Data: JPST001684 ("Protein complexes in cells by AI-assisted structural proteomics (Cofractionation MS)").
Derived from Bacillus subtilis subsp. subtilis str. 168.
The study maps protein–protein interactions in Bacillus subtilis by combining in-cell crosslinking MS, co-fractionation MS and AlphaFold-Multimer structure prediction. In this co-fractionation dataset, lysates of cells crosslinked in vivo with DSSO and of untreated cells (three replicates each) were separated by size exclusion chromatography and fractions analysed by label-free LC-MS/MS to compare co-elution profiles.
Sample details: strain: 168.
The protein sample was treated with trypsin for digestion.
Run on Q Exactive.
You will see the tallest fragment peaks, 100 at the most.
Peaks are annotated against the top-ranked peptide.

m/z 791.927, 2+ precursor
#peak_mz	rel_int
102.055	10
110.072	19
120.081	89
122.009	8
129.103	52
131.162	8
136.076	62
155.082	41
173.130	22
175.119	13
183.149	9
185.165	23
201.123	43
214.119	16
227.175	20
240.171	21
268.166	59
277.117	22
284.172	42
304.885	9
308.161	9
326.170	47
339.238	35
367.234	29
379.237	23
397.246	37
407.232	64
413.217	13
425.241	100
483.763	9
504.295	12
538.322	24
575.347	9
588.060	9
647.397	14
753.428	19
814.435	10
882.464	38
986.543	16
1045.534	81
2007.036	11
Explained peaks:
- 284.172: y2 +HK
- 413.217: y3 +E
- 753.428: y6 +NIL
- 882.464: y7 +E
- 1045.534: y8 +Y
- 326.170: b3 +(pyro)-QLT
- 425.241: b4 +V
- 538.322: b5 +L
- 129.103: y1-H2O
- 308.161: b3-H2O
- 407.232: b4-H2O
- 397.246: a4
- 173.130: internal TV-CO
- 201.123: internal TV
- 227.175: internal IL
- 102.055: imm(E)
- 110.072: imm(H)
- 136.076: imm(Y)
Assignment: (pyro)-QLTVLYENILEHK [near certain, 99%]
Mods: cyclisation to pyroglutamate on the N-terminus
Elemental formula: C73H115N17O22
Monoisotopic mass: 1581.8403 Da
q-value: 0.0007
Taxon: Bacillus subtilis
Residues whose order the peaks leave open: Q1-T3, N8-L10, H12-K13